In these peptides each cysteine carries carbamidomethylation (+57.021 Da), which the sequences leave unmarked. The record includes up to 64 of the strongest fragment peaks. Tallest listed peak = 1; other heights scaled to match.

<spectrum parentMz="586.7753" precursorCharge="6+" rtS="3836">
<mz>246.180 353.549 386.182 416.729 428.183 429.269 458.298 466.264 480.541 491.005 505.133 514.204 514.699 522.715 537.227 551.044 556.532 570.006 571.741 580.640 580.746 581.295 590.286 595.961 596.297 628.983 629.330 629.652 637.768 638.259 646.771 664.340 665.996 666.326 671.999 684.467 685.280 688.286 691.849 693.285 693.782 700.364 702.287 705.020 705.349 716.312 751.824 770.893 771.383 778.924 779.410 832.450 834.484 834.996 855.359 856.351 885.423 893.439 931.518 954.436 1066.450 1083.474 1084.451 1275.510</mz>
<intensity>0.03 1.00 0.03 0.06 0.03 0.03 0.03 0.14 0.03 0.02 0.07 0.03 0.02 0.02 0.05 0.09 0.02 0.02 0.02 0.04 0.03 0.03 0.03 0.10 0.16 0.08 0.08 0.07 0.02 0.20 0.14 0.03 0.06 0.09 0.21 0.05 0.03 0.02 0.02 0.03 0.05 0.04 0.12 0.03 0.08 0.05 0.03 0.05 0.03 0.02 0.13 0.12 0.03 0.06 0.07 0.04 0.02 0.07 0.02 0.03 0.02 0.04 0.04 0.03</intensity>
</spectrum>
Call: FTHAKEEDDSDQVEVPRDQENDVGDKQSAVK 90%
Molecular formula: C145H227N43O59
Theoretical neutral mass: 3514.6084 Da
Intensity explained: 35%
Protein: G patch domain-containing protein 1 (GPATCH1, Q9BRR8)
Species: Homo sapiens
Order not fixed by the main ion series: F1-H3, A4-D9, P16-D22, G24-A29, V30-K31
What each peak is: 246.18 y2; 832.45 y8; 416.73 y8^2; 931.52 y9; 466.26 y9^2; 893.44 y16^2; 595.96 y16^3; 628.98 y17^3; 672.00 y18^3; 705.02 y19^3; 386.18 b3; 537.23 b9^2; 580.75 b10^2; 1275.51 b11; 638.26 b11^2; 702.29 b12^2; 751.82 b13^2; 571.74 b10-18^2; 693.29 b12-18^2; 596.30 y16^3+i; 693.78 b12-18^2+i

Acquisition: The study's record names Homo sapiens and Mus musculus. Proteins were proteolysed with trypsin. The mass spectrometer used for acquisition was Q Exactive.